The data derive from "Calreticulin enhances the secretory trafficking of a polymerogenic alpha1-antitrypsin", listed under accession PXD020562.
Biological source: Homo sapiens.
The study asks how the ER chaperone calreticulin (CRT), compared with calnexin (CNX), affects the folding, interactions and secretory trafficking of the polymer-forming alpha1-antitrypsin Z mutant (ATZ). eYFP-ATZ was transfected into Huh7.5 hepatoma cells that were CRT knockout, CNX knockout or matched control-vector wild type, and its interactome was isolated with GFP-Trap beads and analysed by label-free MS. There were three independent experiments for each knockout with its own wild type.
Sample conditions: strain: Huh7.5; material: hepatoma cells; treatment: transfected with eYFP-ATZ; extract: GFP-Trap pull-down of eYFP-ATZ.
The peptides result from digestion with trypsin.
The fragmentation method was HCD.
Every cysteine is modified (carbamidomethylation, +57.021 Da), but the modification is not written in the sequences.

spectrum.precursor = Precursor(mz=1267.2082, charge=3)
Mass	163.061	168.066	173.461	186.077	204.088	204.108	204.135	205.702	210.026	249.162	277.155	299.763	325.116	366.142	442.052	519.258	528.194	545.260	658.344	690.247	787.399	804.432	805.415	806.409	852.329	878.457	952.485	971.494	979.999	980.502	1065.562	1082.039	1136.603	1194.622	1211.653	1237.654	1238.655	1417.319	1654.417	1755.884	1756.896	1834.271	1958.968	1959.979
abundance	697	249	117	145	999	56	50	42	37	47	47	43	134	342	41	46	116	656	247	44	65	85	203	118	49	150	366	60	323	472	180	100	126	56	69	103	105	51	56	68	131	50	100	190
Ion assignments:
HexNAc-2H2O: 168.066
HexNAc-H2O: 186.077
HexNAc: 204.088
y(2): 204.135
a(2): 249.162
b(2): 277.155
HexHexNAc: 366.142
b(5): 519.258
Hex2HexNAc: 528.194
y(5): 545.260
y(6): 658.344
b(8)-NH3: 787.399
b(8): 804.432
y(7): 805.415
Y0++: 878.457
y(8): 952.485
Y1++: 979.999
Y1++ 13C: 980.502
y(9): 1065.562
y(10): 1136.603
b(11)-NH3: 1194.622
b(11): 1211.653
y(11): 1237.654
y(11) 13C: 1238.655
Y1: 1958.968
Y1 13C: 1959.979
Suggested sequence: YLGNATAIFFLPDEGK carrying about 2044 Da of N-glycan of unsettled composition
Reliability: probable
Observed mass: 3798.603 Da